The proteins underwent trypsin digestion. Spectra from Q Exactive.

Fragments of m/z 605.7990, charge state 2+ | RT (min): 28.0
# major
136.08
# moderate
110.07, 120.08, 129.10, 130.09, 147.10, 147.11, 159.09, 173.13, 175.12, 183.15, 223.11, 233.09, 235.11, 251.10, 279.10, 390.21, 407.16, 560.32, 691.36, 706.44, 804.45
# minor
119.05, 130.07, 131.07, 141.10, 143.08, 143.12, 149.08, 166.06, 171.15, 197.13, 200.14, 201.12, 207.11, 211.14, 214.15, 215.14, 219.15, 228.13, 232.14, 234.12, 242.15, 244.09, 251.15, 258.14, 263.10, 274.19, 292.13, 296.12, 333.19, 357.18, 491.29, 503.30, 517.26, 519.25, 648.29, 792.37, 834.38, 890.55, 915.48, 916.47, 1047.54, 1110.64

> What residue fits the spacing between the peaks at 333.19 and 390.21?
A residue mass of 57.02, that of glycine (G), matches the observed gap of 57.02.

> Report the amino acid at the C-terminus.
Lysine (K).

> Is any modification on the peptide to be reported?
No modifications to list.

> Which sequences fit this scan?
YDQLMGLGWK
Probability correct: 99%

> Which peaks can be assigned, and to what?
{"y1-18": 129.10, "y1-17": 130.09, "Y immonium": 136.08, "y1": 147.11, "W immonium": 159.09, "int QL-28": 214.15, "int GLG": 228.13, "int QL": 242.15, "a2": 251.10, "b2": 279.10, "y2": 333.19, "int DQL": 357.18, "y3": 390.21, "b3": 407.16, "y4": 503.30, "y5": 560.32, "y6": 691.36, "y7": 804.45, "y8-17": 915.48, "y9": 1047.54}

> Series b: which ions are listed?
b2 and b3.

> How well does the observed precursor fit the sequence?
m/z (calc) = 605.7999; error = -1.5 ppm.

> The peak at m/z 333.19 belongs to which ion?
Peak at m/z 333.19, assigned y2: the last 2 residues (WK), charge 1+.